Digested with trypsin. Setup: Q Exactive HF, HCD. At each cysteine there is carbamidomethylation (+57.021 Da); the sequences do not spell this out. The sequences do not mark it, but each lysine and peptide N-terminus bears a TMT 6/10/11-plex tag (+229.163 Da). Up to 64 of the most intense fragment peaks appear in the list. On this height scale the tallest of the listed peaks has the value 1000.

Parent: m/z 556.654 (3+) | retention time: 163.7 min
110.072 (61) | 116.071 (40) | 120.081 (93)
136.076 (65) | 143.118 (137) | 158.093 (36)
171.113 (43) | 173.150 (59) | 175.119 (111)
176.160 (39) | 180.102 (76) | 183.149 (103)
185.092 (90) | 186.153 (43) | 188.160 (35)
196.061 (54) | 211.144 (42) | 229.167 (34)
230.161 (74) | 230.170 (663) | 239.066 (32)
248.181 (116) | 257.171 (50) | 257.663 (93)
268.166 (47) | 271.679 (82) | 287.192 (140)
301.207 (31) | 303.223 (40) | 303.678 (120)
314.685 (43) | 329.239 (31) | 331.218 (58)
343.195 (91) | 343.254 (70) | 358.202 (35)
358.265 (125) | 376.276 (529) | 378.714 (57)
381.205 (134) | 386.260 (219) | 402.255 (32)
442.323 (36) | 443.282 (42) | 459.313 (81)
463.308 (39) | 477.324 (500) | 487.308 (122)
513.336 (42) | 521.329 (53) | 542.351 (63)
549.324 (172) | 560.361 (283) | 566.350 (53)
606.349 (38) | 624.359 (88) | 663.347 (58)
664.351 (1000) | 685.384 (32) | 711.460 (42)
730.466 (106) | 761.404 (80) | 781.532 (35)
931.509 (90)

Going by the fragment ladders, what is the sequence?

At charge 3+, a precursor m/z of 556.654 gives a neutral mass of 1666.940 Da.

y series, read from the C-terminus, starting from water plus a proton (19.018):
y1 376.276: +357.258 = K(+229.16)
y2 477.324: +101.048 = T
y3 624.359: +147.035 = M(+15.99)
Step from the final y ion to the whole peptide (MH+): 1043.59 = residues not identified by this step

In the b series, reading runs from the N-terminus and begins at a proton (1.007):
b1 287.192: +286.185 = G with the terminal +229.16
b2 386.260: +99.068 = V
b3 549.324: +163.064 = Y
b4 664.351: +115.027 = D
b5 761.404: +97.053 = P
b7 931.509: +170.105 = possibly A + V, or G + L/I

b 931.509 plus y 624.359 differs from the neutral mass plus two protons by 113.09 = L/I

So far the sequence reads GVYDP{170.105}LM[Oxidation]TK, with masses in place of the unread parts. Any L could be I.

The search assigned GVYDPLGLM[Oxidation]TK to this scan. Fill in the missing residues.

LG accounts for the 170.105 gap (calc. 170.106).
Its calculated mass is 1666.937 Da, and the precursor gives 1666.940.

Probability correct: 99%
Matched peaks:
136.076	Imm-Y
143.118	LG-CO internal
171.113	LG internal
183.149	PL-CO internal
211.144	PL internal
230.161	y2-H2O 2+
230.170	whole tag
268.166	PLG internal
287.192	b1
303.678	y3-H2O 2+
358.265	a2
376.276	y1
386.260	b2
459.313	y2-H2O
477.324	y2
521.329	a3
549.324	b3
560.361	y3-CH4SO
606.349	y3-H2O
624.359	y3
664.351	b4
730.466	y5-CH4SO
761.404	b5
931.509	b7